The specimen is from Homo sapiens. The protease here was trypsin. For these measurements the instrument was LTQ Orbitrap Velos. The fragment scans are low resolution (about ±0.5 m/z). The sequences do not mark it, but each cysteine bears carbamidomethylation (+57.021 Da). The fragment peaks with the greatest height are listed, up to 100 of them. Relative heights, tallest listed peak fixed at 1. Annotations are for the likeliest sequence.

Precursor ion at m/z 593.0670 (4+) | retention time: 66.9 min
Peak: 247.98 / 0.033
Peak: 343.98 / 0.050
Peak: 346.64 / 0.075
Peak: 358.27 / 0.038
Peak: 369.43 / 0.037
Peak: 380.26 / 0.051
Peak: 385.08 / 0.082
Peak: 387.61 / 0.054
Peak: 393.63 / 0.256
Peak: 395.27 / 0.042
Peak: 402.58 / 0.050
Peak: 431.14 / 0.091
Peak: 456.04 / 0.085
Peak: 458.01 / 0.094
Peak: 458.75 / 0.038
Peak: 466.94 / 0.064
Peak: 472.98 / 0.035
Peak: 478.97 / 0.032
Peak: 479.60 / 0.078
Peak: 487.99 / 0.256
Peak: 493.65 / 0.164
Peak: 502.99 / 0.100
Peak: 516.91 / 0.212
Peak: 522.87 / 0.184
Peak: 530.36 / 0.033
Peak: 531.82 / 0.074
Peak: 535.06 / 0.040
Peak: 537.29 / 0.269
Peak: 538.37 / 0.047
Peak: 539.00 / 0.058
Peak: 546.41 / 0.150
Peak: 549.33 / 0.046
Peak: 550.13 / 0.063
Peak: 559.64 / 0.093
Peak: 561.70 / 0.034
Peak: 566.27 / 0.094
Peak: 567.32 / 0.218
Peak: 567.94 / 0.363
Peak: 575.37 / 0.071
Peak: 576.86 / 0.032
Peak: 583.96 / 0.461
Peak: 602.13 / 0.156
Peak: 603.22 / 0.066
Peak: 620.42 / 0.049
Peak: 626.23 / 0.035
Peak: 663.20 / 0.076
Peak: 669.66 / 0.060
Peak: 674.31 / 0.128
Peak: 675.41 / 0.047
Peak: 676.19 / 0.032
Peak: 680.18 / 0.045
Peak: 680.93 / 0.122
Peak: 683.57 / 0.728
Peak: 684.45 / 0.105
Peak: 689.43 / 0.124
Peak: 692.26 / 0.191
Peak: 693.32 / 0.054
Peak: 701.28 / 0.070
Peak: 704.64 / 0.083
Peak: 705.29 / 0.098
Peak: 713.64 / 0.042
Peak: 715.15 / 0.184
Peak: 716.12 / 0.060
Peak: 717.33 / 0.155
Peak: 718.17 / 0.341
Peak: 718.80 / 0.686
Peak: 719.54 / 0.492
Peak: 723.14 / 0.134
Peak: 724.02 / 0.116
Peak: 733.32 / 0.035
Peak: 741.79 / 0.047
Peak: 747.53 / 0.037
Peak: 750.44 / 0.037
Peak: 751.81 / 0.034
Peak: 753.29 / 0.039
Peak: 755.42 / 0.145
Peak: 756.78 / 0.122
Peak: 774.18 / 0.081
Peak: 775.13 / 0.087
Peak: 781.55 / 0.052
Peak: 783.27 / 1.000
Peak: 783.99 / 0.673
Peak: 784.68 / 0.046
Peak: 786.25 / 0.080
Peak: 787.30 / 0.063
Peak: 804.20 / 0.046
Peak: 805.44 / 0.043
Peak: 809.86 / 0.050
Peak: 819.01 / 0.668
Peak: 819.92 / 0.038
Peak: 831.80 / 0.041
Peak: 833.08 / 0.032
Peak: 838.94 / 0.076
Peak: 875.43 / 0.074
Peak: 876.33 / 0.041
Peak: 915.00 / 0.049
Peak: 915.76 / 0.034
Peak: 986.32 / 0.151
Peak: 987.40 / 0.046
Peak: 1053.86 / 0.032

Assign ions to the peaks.
ion	m/z
y4	530.36
y8++	487.99
y9++ +V	537.29
y10++ +E	602.13
y11++ +Y	683.57
y11+++	456.04
y12++ +A	718.80
y13++ +E	783.27
y13+++	522.87
y14++ +A	819.01
y14+++	546.41
b5	620.42
b6 +L	733.32
b9++ +AEA	502.99
b12-H2O++	689.43
y3 or y7++	431.14
y15+++ or b10++	583.96

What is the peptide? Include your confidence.
EKFSQLAEAYEVLSDEVKRK
Confidence in the match: 99%

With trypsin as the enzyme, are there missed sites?
3 left uncut: after K2, K18 and R19.

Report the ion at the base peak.
The peak at m/z 783.27 is y13++: the last 13 residues (EAYEVLSDEVKRK), charge 2+.